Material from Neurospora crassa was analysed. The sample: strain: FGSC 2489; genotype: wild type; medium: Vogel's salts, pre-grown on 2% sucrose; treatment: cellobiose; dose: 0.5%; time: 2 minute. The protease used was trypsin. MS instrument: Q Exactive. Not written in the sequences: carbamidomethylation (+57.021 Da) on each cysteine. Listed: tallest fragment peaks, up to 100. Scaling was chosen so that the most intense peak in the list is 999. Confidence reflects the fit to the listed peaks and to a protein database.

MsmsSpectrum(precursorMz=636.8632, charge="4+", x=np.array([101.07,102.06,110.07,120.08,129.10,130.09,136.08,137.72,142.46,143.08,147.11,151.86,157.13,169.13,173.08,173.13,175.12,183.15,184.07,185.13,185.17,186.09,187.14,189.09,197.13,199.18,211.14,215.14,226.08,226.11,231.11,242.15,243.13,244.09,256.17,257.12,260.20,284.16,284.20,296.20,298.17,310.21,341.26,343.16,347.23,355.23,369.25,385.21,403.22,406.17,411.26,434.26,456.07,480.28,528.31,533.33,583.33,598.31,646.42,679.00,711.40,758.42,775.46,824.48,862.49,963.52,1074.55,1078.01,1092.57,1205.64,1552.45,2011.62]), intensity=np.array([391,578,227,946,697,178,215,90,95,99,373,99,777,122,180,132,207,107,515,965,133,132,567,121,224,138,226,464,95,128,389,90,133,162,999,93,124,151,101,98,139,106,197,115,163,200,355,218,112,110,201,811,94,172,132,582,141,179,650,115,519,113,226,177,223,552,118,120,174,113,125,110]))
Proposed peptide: IAAIVDQISTLTLLETSELVSSLK (99%)
Modified residues: none | Molecular formula: C113H198N26O39 | Calculated monoisotopic mass: 2543.4310 Da | Bonds covered: 16 of 23 | Species: Neurospora crassa | Measured neutral mass: 2543.424 Da | Residues the ladder does not order: I1-A2, V5-Q7, S9-L13
Peak labels: 147.11 y1 | 260.20 y2 | 347.23 y3 | 434.26 y4 | 533.33 y5 | 646.42 y6 | 775.46 y7 | 862.49 y8 | 963.52 y9 | 1092.57 y10 | 1205.64 y11 | 185.13 b2 | 256.17 b3 | 369.25 b4 | 711.40 b7 | 824.48 b8 | 129.10 y1-H2O | 130.09 y1-NH3 | 758.42 y7-NH3 | 157.13 a2 | 341.26 a4 | 143.08 internal AA | 187.14 internal TL-CO | 189.09 internal ST | 197.13 internal TL-H2O | 215.14 internal TL | 242.15 internal QI | 243.13 internal LE | 244.09 internal DQ | 284.20 internal AIV | 343.16 internal VDQ | 355.23 internal AAIV | 403.22 internal STLT | 101.07 Imm-Q | 102.06 Imm-E